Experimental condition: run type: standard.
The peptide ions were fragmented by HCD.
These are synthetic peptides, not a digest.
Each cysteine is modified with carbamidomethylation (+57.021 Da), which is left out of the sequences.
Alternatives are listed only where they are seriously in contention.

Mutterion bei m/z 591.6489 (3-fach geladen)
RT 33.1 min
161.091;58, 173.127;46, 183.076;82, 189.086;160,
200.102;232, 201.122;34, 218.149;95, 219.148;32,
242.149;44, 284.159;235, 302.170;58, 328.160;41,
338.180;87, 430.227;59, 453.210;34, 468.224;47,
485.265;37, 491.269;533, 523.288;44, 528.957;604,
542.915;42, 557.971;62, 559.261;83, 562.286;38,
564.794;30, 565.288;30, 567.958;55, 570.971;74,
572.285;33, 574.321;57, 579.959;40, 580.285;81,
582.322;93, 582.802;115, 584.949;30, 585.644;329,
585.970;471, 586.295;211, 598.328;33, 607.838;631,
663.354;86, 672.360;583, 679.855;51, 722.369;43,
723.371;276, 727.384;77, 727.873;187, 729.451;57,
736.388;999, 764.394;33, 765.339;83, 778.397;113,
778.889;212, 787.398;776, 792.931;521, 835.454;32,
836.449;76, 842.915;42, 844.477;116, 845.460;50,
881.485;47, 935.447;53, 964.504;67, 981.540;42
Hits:
1. TSIQEPTEISLSSKPR	probable, 90%
Formula: C75H129N21O28 | Calculated monoisotopic mass: 1771.9316 Da | Bonds covered: 5 of 15 | Measured neutral mass: 1771.925 Da | Order taken from the database: P6-R16
Assigned peaks: y11^2+ at 607.838 | y12^2+ at 672.360 | y13^2+ at 736.388 | y14^2+ at 792.931 | y14^3+ at 528.957 | y15^2+ at 836.449 | y15^3+ at 557.971 | b2 at 189.086 | b3 at 302.170 | b4 at 430.227 | y12-H2O^2+ at 663.354 | y13-H2O^2+ at 727.384 | y13-NH3^2+ at 727.873 | b3-H2O at 284.159 | a2 at 161.091 | parent-H2O^3+ at 585.644 | parent-NH3^3+ at 585.970 | int SI-CO at 173.127 | int SI at 201.122 | int IQ at 242.149